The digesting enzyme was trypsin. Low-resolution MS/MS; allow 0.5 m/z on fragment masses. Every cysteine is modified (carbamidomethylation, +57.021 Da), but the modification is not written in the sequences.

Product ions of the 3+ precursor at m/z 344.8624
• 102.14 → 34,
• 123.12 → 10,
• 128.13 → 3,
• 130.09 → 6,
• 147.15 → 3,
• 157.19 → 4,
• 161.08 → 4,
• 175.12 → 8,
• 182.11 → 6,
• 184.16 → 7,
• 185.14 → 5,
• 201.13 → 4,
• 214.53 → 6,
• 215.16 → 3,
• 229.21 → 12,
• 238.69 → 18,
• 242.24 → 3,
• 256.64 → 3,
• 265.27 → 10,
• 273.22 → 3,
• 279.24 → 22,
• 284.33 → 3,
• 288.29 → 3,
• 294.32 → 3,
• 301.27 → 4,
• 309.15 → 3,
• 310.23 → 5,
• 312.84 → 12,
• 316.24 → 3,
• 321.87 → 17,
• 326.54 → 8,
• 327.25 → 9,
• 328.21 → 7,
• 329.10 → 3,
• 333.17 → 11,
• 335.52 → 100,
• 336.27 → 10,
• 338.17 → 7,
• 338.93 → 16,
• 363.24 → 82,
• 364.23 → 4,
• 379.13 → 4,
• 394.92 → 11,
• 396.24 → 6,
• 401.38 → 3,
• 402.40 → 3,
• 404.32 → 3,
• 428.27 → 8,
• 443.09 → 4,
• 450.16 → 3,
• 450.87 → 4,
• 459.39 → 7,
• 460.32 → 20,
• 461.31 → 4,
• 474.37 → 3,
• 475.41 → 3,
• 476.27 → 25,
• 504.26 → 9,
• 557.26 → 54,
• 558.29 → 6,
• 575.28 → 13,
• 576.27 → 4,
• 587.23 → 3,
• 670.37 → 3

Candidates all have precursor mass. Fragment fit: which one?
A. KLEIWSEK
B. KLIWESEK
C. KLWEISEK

Option C.

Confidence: almost certain
Interpreted peaks: y1 147.15, y4^2 238.69, b2 242.24, b4^2 279.24, b5^2 335.52, parent-18^3 338.93, y3 363.24, y3+i 364.23, b3 428.27, y4 476.27, b4 557.26, b4+i 558.29, b5 670.37